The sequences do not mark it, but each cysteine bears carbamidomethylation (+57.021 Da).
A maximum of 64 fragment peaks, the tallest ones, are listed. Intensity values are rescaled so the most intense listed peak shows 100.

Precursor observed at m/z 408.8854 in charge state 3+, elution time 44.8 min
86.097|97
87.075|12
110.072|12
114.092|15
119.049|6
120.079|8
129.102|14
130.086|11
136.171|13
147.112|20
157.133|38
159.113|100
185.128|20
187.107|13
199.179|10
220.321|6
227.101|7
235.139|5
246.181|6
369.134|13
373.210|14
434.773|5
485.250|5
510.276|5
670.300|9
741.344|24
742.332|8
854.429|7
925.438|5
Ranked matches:
- SVIAIACHPEK, firm
Molecular formula: C53H89N15O16S
Calculated monoisotopic mass: 1223.6332 Da
Matched intensity: 79%
Bond coverage: 8 of 10
Source protein: Polysaccharide pyruvyl transferase domain-containing protein (SP_0355, A0A0H2UNJ0)
Protein positions: 285-295
Species: Streptococcus pneumoniae
Measured neutral mass: 1223.634 Da
Residues whose order the peaks leave open: S1-V2, P9-E10
What each peak is:
mz,ion
147.112,y1
373.210,y3
510.276,y4
670.300,y5
741.344,y6
854.429,y7
925.438,y8
187.107,b2
129.102,y1-H2O
130.086,y1-NH3
159.113,a2
157.133,int IA-CO
185.128,int IA
369.134,int ACH
86.097,imm. L/I
110.072,imm. H

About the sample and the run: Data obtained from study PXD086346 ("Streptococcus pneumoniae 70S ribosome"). The sample comes from Streptococcus pneumoniae TIGR4. The protease here was trypsin. Instrument | Q Exactive HF.